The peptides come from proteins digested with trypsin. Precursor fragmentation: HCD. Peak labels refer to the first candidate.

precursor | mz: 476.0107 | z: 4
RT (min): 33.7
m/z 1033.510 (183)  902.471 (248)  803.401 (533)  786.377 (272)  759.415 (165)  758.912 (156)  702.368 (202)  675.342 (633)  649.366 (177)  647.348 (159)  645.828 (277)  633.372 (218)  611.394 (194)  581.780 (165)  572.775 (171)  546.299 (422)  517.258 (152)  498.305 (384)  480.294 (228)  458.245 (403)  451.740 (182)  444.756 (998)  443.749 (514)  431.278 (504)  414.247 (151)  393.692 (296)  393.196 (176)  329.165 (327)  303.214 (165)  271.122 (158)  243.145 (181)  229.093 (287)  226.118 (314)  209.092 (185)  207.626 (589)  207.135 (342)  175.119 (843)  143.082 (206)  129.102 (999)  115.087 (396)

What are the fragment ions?
y1+	175.119
y2+	303.214
y4+	546.299
y5+	675.342
y6+	803.401
y7+	902.471
y7++	451.740
y8+	1033.510
y8++	517.258
y9++	581.780
y10++	645.828
y11++	702.368
y12++	758.912
b2+	143.082
b5+	498.305
b6+	611.394
y3-NH3+	414.247
y3-NH3++	207.626
y6-NH3+	786.377
y6-H2O++	393.196
y6-NH3++	393.692
y9-H2O++	572.775
b5-H2O+	480.294
a2+	115.087
internal NK	243.145
y12++ 13C	759.415

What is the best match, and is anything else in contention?
AANKLIKEMVQEDQKR
Est. probability: 0.99